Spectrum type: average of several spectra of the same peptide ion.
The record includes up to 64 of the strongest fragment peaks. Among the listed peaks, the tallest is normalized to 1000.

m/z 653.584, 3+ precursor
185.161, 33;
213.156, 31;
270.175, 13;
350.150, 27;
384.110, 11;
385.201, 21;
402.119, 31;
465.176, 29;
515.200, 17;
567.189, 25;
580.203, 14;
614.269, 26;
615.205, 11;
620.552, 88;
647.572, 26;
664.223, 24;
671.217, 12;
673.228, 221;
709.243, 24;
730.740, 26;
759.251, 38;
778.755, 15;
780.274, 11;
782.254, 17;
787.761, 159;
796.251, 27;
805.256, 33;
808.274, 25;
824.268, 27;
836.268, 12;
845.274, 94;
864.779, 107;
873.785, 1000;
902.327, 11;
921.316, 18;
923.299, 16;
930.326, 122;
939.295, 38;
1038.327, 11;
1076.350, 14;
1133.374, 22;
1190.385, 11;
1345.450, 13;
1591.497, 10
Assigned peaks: {"350.150": "y3 +GHH", "465.176": "y4 +D", "580.203": "y5 +D", "709.243": "y6 +E", "824.268": "y7 +D", "939.295": "y8 +D", "1076.350": "y9 +H", "1133.374": "y10 +G", "567.189": "y10²⁺", "1345.450": "y12 +PD", "673.228": "y12²⁺", "730.740": "y13²⁺ +D", "759.251": "y14²⁺ +G", "787.761": "y15²⁺ +G", "845.274": "y16²⁺ +D", "873.785": "y17²⁺ +G", "930.326": "y18²⁺ +I", "620.552": "y18³⁺", "213.156": "b2 +VI", "270.175": "b3 +G", "385.201": "b4 +D", "614.269": "b7 +GGD", "902.327": "b18²⁺", "664.223": "y12-H2O²⁺", "778.755": "y15-H2O²⁺", "836.268": "y16-H2O²⁺", "864.779": "y17-H2O²⁺", "185.161": "a2", "647.572": "prec-H2O³⁺"}
Putative peptide: VIGDGGDPDGHDDEDDGHH
Certainty: 99%
Competing matches: n/a
Modifications: none | Formula: C77H107N25O36 | Monoisotopic mass: 1957.7311 Da | Share of listed intensity explained: 90% | Cleavages seen: 16 of 18 | Order not shown by the fragments: P8-D9, G17-H18

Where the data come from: The sample is from Zea mays. These are CID spectra.